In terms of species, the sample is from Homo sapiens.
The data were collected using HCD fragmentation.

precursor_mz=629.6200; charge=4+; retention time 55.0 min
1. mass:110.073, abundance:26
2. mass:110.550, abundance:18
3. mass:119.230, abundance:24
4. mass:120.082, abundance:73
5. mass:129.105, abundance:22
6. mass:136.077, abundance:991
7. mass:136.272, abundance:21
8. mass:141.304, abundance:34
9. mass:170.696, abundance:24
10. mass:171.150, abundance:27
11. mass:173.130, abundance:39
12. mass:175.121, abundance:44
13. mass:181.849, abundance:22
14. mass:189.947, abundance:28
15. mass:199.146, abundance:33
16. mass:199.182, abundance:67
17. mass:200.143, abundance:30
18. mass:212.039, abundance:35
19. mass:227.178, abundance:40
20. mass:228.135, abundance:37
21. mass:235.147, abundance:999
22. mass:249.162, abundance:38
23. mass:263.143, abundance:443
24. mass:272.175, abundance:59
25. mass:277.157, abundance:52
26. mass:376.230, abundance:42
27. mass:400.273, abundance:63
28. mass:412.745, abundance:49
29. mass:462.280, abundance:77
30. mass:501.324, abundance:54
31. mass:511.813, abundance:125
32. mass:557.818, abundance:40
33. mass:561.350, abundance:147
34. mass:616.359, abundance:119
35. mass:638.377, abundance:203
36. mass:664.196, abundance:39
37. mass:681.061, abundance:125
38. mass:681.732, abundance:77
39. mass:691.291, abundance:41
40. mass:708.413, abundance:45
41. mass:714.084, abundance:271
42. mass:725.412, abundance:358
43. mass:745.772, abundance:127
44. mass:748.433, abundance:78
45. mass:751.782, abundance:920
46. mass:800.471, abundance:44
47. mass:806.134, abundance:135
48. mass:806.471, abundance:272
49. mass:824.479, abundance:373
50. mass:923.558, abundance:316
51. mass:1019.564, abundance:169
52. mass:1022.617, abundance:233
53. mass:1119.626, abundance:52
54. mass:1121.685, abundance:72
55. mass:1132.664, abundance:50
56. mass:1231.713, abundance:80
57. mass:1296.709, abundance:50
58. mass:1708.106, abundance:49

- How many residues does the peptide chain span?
  22 amino acid residues.

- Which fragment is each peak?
  110.073 Imm-H | 120.082 Imm-F | 136.077 Imm-Y | 171.150 int. VV-CO | 175.121 y1 | 199.146 int. VV | 235.147 a2 | 249.162 int. YI-CO | 263.143 b2 | 272.175 y2 | 277.157 int. YI | 376.230 b3 | 400.273 y3 | 412.745 y7(2+) | 462.280 y8(2+) | 501.324 y4 | 511.813 y9(2+) | 561.350 y10(2+) | 638.377 y5 | 681.061 y18(3+) | 714.084 y19(3+) | 725.412 y6 | 748.433 y14(2+) | 751.782 y20(3+) | 806.134 y21(3+) | 806.471 y7-H2O | 824.479 y7 | 923.558 y8 | 1022.617 y9 | 1121.685 y10

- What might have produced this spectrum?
  VYIVERLFSSSLVVVVSHTKPR
Conf.: almost certain, 99%
Close rivals: none found

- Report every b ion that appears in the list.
  b2 and b3.